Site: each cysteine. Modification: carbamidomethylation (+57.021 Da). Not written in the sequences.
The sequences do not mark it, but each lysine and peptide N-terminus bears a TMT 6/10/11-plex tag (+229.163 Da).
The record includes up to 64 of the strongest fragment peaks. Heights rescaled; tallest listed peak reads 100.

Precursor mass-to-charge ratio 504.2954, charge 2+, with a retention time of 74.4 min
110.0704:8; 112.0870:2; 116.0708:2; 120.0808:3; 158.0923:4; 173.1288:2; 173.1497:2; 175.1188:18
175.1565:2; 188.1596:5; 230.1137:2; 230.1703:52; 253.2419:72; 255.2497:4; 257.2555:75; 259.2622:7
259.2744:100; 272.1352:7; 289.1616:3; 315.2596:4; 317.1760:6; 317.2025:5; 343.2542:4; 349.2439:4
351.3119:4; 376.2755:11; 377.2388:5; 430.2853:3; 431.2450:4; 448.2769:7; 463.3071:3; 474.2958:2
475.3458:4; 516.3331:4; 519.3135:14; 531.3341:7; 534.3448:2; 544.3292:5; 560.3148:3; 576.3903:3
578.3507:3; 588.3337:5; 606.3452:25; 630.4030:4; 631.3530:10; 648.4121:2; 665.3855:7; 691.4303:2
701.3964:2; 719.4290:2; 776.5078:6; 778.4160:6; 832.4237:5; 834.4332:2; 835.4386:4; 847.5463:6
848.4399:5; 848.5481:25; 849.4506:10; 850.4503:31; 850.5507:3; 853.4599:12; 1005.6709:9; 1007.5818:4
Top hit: FAASINR (99%)
Chemical formula: C42[13C]4H75N12[15N]O12
Mass error: -0.0 ppm
Neutral mass: 1006.576 Da
Order not fixed by the main ion series: none
Annotation:
ion	m/z
y1	175.1188
y2	289.1616
y5	560.3148
y6	631.3530
b1	377.2388
b2	448.2769
b3	519.3135
b4	606.3452
b5	719.4290
y1-NH3	158.0923
y2-NH3	272.1352
b4-H2O	588.3337
a1	349.2439
a4	578.3507
a5	691.4303
p	1007.5818
immonium R-NH3	112.0870
immonium F	120.0808
intact tag	230.1703

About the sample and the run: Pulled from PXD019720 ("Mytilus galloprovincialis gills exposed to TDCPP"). Organism: Mytilus galloprovincialis. Cleaved with trypsin. The peptides were measured on LTQ Orbitrap Elite.